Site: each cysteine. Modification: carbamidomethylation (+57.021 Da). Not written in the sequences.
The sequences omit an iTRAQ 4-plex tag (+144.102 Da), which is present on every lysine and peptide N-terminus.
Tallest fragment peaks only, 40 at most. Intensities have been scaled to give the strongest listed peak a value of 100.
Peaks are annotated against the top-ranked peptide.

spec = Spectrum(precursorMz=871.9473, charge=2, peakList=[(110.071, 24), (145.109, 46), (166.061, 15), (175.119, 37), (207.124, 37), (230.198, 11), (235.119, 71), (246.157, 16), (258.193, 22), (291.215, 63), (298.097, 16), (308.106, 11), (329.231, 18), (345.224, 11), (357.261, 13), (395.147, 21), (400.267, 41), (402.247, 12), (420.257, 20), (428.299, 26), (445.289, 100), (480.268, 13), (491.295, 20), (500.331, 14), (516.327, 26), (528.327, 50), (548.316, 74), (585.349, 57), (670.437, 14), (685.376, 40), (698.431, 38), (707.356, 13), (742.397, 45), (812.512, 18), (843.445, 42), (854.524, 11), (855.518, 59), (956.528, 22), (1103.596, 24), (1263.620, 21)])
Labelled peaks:
y_1 +K: 291.215
y_2 +E: 420.257
y_3 +A: 491.295
y_4 +G: 548.316
y_5 +H: 685.376
y_6 +G: 742.397
y_7 +T: 843.445
y_8 +L: 956.528
y_9 +F: 1103.596
y_10 +C: 1263.620
b_1 +T: 246.157
b_3 +PH: 480.268
y_2-18: 402.247
int(PHC): 395.147
immonium H: 110.071
whole tag: 145.109
Candidate: TPHCFLTGHGAEK
Assignment confidence: very strong
Competing matches: -
Modified residues: only the fixed ones; Chemical formula: C71[13C]6H119N21[15N]2O21S; Theoretical neutral mass: 1741.8814 Da; Intensity explained: 41%; Bonds covered: 11 of 12; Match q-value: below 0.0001; Observed mass: 1741.880 Da

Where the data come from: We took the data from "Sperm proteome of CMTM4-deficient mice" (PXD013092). The sample originates from Mus musculus. Enzyme: trypsin. Measurements were performed with Q Exactive as the instrument.